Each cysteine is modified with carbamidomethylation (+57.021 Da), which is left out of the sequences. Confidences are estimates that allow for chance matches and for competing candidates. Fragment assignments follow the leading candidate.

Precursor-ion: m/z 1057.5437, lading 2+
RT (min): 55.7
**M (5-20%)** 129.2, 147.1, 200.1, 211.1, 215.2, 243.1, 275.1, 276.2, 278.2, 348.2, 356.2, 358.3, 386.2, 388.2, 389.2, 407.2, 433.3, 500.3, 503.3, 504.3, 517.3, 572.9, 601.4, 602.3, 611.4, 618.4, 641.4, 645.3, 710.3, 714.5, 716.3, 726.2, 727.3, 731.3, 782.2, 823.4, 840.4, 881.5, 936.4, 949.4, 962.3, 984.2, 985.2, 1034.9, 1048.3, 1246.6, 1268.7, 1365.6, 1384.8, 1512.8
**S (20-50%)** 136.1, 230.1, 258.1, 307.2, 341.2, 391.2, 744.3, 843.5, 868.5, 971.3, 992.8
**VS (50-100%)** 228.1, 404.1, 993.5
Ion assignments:
147.1 → y1 +K
307.2 → y2 +C
404.1 → y3 +P
503.3 → y4 +V
602.3 → y5 +V
1246.6 → y11
228.1 → b2 +VQ
341.2 → b3 +L
618.4 → b5 +YN
731.3 → b6 +L
868.5 → b7 +H
1384.8 → b12
1512.8 → b13 +Q
129.2 → y1-H2O
386.2 → y3-H2O
1365.6 → y12-H2O
211.1 → b2-NH3
200.1 → a2
840.4 → a7 or y7-H2O
136.1 → imm(Y)
Proposed sequence: VQLYNLHPFGSQQVVPCK
How sure: very strong, 99%
Runners-up: none
PTMs: only the fixed ones
Molecular formula: C96H148N26O26S
Calculated monoisotopic mass: 2113.0779 Da
Matched intensity: 39%
Backbone bonds with an ion: 11 of 17
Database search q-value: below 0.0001
Protein's organism: Homo sapiens
Neutral mass: 2113.073 Da

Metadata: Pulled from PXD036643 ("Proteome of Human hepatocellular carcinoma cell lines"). The specimen is from Homo sapiens. Recorded for this sample: run type: fraction series; strain: HCCLM3; material: cultured cells; health: hepatocellular carcinoma; medium: DMEM with 10% fetal bovine serum; extract: whole-cell lysate tryptic peptides, high-pH reversed-phase fractionated; fraction: 1. Proteolysis: trypsin. Fragmentation by HCD; spectra measured on Q Exactive HF. MS2 resolution: low (0.5 m/z tolerance).